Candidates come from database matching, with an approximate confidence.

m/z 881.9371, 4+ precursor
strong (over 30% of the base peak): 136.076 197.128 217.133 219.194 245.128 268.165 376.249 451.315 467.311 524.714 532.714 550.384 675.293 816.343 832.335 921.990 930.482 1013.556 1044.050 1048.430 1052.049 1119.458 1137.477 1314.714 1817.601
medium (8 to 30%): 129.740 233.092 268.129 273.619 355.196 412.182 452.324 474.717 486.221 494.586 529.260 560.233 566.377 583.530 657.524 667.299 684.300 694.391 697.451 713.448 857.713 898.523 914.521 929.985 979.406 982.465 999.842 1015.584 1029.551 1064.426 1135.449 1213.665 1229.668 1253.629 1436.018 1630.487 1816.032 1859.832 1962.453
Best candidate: [iTRAQ8plex]-ASS[Phospho]GEYSALTAP[Oxidation]FPSTGSVTTVDSNFVK[iTRAQ8plex], weak, 40%; alternatively [iTRAQ8plex]-AS[Phospho]SGEYSALTAP[Oxidation]FPSTGSVTTVDSNFVK[iTRAQ8plex], very weak, 30%; alternatively [iTRAQ8plex]-AS[Phospho]SGEYSALTAPFP[Oxidation]STGSVTTVDSNFVK[iTRAQ8plex], very weak, 25%
Measured neutral mass: 3523.719 Da
Peaks accounted for, taking the likeliest candidate: y1 = 451.315; y2 = 550.384; y3 = 697.451; y5 = 898.523; y6 = 1013.556; y8 = 1213.665; y9 = 1314.714; y15 2+ = 921.990; y17 2+ = 1052.049; b1 = 376.249; b5 = 816.343; b6 = 979.406; b8 = 1137.477; b7-H2O = 1048.430; b8-H2O = 1119.458; b10-H3PO4 = 1253.629; int. PSTGSV = 529.260; immonium Y = 136.076; y1 iso1 = 452.324

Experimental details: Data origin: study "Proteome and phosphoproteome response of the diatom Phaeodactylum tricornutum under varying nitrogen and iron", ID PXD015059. The sample derives from Phaeodactylum tricornutum. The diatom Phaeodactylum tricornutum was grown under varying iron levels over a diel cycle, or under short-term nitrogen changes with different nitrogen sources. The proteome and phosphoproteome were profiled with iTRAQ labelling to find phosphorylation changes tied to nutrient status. The sample: material: cells; fraction: fraction 2. Acquisition instrument: LTQ Orbitrap Velos.